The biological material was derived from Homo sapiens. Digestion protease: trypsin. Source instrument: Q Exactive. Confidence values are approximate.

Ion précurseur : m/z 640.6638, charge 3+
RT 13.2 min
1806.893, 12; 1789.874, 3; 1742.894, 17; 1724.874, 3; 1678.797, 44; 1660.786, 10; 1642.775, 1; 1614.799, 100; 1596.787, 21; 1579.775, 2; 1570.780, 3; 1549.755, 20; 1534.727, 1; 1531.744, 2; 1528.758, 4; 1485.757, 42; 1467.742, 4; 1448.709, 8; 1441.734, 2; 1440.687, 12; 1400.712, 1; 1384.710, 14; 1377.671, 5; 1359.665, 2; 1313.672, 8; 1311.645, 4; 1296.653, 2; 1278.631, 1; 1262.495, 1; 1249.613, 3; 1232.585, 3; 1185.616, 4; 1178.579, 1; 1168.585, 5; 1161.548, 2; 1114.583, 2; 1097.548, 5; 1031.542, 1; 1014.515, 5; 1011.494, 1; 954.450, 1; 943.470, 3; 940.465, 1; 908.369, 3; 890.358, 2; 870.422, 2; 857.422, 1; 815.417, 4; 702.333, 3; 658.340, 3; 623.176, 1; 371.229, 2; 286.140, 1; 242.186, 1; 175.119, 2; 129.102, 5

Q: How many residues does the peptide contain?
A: It contains 16 residues.

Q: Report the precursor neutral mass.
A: Multiplying (m/z − 1.00728) by 3 gives a neutral mass of 1918.970 Da.

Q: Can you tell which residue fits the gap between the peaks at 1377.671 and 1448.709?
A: The residue matching the gap of 71.038 is alanine (A), residue mass 71.037.

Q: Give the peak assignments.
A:
y1	175.119
y8	1031.542
y9	1178.579
y10	1249.613
y11	1377.671
y12	1448.709
y13	1549.755
y14	1678.797
y15	1806.893
b2	242.186
b3	371.229
y5-NH3	702.333
y6-NH3	815.417
y8-NH3	1014.515
y9-CH4SO	1114.583
y9-NH3	1161.548
y10-CH4SO	1185.616
y10-NH3	1232.585
y11-CH4SO	1313.672
y11-H2O	1359.665
y12-CH4SO	1384.710
y13-CH4SO	1485.757
y13-H2O	1531.744
y14-CH4SO	1614.799
y14-H2O	1660.786
y15-CH4SO	1742.894
y15-NH3	1789.874

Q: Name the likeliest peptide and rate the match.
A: IKETAQAM(ox)AQLSRWDR
Match confidence: high, 99%
Other possibilities: none close